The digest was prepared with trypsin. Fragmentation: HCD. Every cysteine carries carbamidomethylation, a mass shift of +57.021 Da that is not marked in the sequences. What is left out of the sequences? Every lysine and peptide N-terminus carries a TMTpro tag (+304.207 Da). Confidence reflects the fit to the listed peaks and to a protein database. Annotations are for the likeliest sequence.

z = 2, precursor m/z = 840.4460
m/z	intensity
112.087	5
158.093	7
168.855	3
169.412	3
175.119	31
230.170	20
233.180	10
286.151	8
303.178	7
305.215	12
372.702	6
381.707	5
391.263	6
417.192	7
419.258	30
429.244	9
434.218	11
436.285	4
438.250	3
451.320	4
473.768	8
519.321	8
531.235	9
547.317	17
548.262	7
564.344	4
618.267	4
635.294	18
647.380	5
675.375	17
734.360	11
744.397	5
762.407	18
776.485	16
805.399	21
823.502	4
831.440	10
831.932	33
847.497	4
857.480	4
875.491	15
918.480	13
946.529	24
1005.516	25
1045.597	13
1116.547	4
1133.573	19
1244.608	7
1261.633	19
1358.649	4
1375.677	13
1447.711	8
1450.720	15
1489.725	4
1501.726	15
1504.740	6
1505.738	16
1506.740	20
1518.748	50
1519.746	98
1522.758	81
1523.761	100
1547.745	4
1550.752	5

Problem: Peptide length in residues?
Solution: 13 residues in total.

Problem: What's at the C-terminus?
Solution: The residue is arginine (R).

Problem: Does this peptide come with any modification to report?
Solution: The answer is no.

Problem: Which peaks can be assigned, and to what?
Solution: y(1) +R 175.119 | y(3) +GA 303.178 | y(4) +M 434.218 | y(5) +N 548.262 | y(6) +S 635.294 | y(7) +V 734.360 | y(8) +A 805.399 | y(9) +L 918.480 | y(10) +S 1005.516 | y(11) +Q 1133.573 | y(12) +Q 1261.633 | b(1) +N 419.258 | b(2) +Q 547.317 | b(3) +Q 675.375 | b(4) +S 762.407 | b(5) +L 875.491 | b(6) +A 946.529 | b(7) +V 1045.597 | y(1)-NH3 158.093 | y(3)-NH3 286.151 | y(4)-NH3 417.192 | y(5)-NH3 531.235 | y(6)-NH3 618.267 | y(11)-NH3 1116.547 | y(12)-NH3 1244.608 | b(4)-H2O 744.397 | b(5)-H2O 857.480 | a(1) 391.263 | a(2) 519.321 | a(3) 647.380 | a(5) 847.497 | prec-H2O^2 831.440 | prec-NH3^2 831.932 | immonium R-NH3 112.087 | whole tag 305.215

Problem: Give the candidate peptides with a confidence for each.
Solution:
- NQQSLAVSNMGAR (99%)

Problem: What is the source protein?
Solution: Tyrosine-protein phosphatase non-receptor type 9 (PTPN9, P43378, Homo sapiens), residues 489 to 501.